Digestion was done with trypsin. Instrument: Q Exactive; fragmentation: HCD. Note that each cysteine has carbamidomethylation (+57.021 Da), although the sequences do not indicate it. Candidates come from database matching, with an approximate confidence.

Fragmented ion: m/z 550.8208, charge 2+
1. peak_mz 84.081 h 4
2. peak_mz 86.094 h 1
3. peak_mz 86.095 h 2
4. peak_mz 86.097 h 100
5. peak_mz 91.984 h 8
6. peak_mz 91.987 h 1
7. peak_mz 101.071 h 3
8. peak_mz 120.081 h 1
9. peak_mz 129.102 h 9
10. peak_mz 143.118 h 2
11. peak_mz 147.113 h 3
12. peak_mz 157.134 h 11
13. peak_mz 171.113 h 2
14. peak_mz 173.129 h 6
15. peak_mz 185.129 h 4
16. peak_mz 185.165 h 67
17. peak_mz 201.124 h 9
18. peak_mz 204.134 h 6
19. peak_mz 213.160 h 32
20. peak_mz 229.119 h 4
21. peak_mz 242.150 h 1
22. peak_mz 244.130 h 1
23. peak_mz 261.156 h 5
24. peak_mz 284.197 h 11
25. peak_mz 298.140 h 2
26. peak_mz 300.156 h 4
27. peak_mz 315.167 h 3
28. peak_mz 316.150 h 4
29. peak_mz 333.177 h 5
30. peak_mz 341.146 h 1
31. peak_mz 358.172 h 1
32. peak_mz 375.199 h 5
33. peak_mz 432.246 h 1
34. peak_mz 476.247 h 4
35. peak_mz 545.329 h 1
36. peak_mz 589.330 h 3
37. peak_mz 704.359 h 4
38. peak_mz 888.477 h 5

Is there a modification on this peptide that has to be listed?
No, nothing to report.

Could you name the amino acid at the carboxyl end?
Lysine (K)

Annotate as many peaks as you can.
86.097 is immonium L/I | 185.165 is a2 | 213.160 is b2 | 157.134 is internal AI-CO | 284.197 is b3 | 129.102 is y1-H2O | 375.199 is y3 | 261.156 is y2 | 888.477 is y8 | 300.156 is internal AID | 704.359 is y6 | 476.247 is y4 | 185.129 is internal AI | 84.081 is immonium K-NH3 | 229.119 is internal ID | 147.113 is y1 | 589.330 is y5 | 143.118 is internal VA-CO | 171.113 is internal VA | 244.130 is y2-NH3 | 358.172 is y3-NH3

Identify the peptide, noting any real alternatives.
#1 LVAIDLTNNK (confidence 99%)
Probable co-eluting peptide: LSDLQLVEGK (2+), giving 201.124 is b2 | 204.134 is y2 | 316.150 is b3 | 333.177 is y3 | 432.246 is y4 | 545.329 is y5